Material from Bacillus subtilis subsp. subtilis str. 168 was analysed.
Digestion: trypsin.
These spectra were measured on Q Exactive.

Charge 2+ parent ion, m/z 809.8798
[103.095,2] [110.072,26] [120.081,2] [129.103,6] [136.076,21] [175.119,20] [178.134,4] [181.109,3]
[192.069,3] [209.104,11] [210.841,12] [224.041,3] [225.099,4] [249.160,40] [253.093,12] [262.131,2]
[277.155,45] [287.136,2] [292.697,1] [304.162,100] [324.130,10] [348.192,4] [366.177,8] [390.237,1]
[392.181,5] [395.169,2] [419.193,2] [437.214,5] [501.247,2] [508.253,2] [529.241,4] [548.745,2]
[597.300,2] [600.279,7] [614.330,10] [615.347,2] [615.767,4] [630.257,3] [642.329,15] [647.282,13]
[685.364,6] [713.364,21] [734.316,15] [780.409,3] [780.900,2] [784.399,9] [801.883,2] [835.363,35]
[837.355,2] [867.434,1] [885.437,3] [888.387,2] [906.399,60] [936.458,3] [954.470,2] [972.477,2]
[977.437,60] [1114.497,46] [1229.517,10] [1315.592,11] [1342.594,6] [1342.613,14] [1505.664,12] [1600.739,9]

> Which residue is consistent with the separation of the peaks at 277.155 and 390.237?
With a residue mass of 113.084, leucine or isoleucine (L/I) matches the gap of 113.082.

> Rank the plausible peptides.
- IYLDHAATSPMDER | very high, 99%

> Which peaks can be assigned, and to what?
- 110.072: imm. H
- 136.076: imm. Y
- 175.119: y1
- 181.109: internal HA-CO
- 209.104: internal HA
- 225.099: internal DH-CO
- 249.160: a2
- 253.093: internal DH
- 277.155: b2
- 287.136: y2-NH3
- 304.162: y2
- 324.130: internal DHA
- 366.177: internal LDH
- 390.237: b3
- 392.181: internal YLD
- 395.169: internal DHAA
- 419.193: y3
- 437.214: internal LDHA
- 529.241: internal YLDH
- 548.745: y10-H2O(2+)
- 614.330: a5
- 630.257: y5-NH3
- 642.329: b5
- 647.282: y5
- 685.364: a6
- 713.364: b6
- 734.316: y6
- 784.399: b7
- 835.363: y7
- 867.434: b8-H2O
- 885.437: b8
- 888.387: y8-H2O
- 906.399: y8
- 954.470: b9-H2O
- 972.477: b9
- 977.437: y9
- 1114.497: y10
- 1229.517: y11
- 1315.592: b12
- 1342.613: y12
- 1505.664: y13

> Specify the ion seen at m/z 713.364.
The peak at m/z 713.364 comes from b6, that is, the first 6 residues (IYLDHA), charge 1+.

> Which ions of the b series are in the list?
b2, b3, b5, b6, b7, b8, b9 and b12.